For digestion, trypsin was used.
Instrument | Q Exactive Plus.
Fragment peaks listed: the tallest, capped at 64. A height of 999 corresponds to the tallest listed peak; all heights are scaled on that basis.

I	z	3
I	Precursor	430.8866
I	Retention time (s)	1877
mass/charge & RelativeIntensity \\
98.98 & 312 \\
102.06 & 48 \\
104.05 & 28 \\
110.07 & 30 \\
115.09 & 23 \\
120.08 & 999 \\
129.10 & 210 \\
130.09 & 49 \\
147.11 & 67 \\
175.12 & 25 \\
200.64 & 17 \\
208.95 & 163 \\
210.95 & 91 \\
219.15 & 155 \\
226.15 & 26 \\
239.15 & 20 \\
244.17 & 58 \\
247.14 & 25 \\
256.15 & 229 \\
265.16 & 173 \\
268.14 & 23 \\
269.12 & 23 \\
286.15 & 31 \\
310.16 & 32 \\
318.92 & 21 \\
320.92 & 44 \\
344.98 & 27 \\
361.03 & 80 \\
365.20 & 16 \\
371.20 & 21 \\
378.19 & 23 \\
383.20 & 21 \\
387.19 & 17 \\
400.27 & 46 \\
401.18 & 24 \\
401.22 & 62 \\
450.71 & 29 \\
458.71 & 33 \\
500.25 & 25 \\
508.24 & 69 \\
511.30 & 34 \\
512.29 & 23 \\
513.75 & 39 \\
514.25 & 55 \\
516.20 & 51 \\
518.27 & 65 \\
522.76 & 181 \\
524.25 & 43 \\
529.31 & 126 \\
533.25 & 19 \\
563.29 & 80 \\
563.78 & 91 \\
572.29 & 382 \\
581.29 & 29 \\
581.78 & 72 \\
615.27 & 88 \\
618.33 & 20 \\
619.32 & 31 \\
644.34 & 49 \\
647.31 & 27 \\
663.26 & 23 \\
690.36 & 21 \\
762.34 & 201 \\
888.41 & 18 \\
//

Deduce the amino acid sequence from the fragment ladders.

Precursor record: m/z 430.8866 | charge 3+ | neutral mass 1289.638 Da.

y series, read from the C-terminus, beginning at water plus a proton (19.018):
y1 147.11: +128.09 = K
y2 244.17: +97.06 = P
y3 400.27: +156.10 = R
y4 529.31: +129.04 = E
y5 644.34: +115.03 = D
y7 888.41: +244.07 = a gap consistent with D + E, or M(+15.99) + P
Whole peptide (MH+) minus the last y ion: 402.24 = a stretch of undetermined residues

b ladder, read from the N-terminal end, beginning with a proton (1.007):
b2 247.14: +246.13 = a gap consistent with F + V
b4 518.27: +271.13 = a gap consistent with D + R
b5 647.31: +129.04 = E
b6 762.34: +115.03 = D

Joining the ladders at b 247.14 and y 888.41: 156.10 = R
Joining the ladders at b 518.27 and y 888.41: 115.03 = D

The steps fix <gap 246.13>RDEDERPK, where a mass stands for residues that they leave open.

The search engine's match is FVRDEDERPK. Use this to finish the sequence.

246.13 = FV (calculated 246.137)
Total: 1289.636 Da calculated, 1289.638 Da from the precursor.

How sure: 99%
What each peak is: 120.08 (immonium F), 572.29 (y9^2), 256.15 (y4-18^2), 129.10 (y1-18), 762.34 (b6), 522.76 (y8^2), 265.16 (y4^2), 219.15 (a2), 529.31 (y4), 563.78 (y9-17^2), 563.29 (y9-18^2), 147.11 (y1), 518.27 (b4), 244.17 (y2), 514.25 (y8-17^2), 644.34 (y5), 130.09 (y1-17), 102.06 (immonium E), 400.27 (y3), 524.25 (b8^2), 513.75 (y8-18^2), 511.30 (y4-18), 286.15 (internal ER), 619.32 (a5), 647.31 (b5), 226.15 (y2-18), 247.14 (b2), 500.25 (internal VRDE), 401.18 (internal RDE), 378.19 (y6-18^2), 268.14 (internal ER-18), 512.29 (y4-17), 371.20 (internal VRD), 888.41 (y7), 200.64 (y3^2), 387.19 (y6^2)